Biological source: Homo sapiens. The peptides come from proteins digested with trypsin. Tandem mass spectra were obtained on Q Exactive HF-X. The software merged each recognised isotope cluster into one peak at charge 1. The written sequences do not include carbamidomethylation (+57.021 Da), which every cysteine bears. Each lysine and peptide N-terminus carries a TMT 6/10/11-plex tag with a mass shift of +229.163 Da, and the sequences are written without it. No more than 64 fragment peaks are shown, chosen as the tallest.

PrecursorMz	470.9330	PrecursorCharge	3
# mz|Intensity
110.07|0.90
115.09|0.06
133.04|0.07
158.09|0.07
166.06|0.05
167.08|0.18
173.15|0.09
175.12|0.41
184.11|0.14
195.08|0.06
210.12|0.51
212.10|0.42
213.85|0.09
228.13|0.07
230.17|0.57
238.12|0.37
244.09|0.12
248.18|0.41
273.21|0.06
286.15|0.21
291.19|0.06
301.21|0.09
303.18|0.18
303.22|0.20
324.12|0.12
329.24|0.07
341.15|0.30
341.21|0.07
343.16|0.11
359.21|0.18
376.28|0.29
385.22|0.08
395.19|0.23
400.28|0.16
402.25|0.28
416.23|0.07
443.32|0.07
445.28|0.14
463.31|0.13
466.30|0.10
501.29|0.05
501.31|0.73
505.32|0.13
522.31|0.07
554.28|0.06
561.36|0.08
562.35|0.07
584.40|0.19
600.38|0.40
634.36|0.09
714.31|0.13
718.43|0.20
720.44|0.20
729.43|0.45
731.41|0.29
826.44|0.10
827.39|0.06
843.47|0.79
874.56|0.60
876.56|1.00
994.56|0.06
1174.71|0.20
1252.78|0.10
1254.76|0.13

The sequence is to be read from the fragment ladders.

A precursor at m/z 470.9330 with charge 3+ means a neutral mass of 1409.777 Da.

Starting from water plus a proton (19.018), the y series reads from the C-terminus:
y1 175.12: +156.10 = R
y2 303.18: +128.06 = Q
y4 554.28: +251.10 = possibly H + N (order not shown)
y5 714.31: +160.03 = C(+57.02)
y6 827.39: +113.08 = L/I
Gap between the last y ion and the whole peptide (MH+): 583.39 = an unassigned stretch

b ladder, starting at 1.007 for a proton, read from the N-terminus:
b1 301.21: +300.20 = A with the terminal +229.16
b2 400.28: +99.07 = V
b4 584.40: +184.12 = possibly A + L/I (order not shown)

The steps fix AV[gap 184.12]LC[gap 251.10]QR, where a mass stands for residues that they leave open. Each L may be isoleucine.

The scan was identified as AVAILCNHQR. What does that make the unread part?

184.12 Da is AI, whose residues add up to 184.121.
251.10 Da is NH, whose residues add up to 251.102.
The peptide's calculated mass is 1409.776 Da.

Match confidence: almost certain, 99%
Peak identities:
110.07: immonium H
230.17: intact tag
175.12: y1
286.15: y2-NH3
584.40: b4
303.18: y2
400.28: b2
714.31: y5
301.21: b1
158.09: y1-NH3
443.32: a3
133.04: immonium C(cam)
827.39: y6
554.28: y4
273.21: a1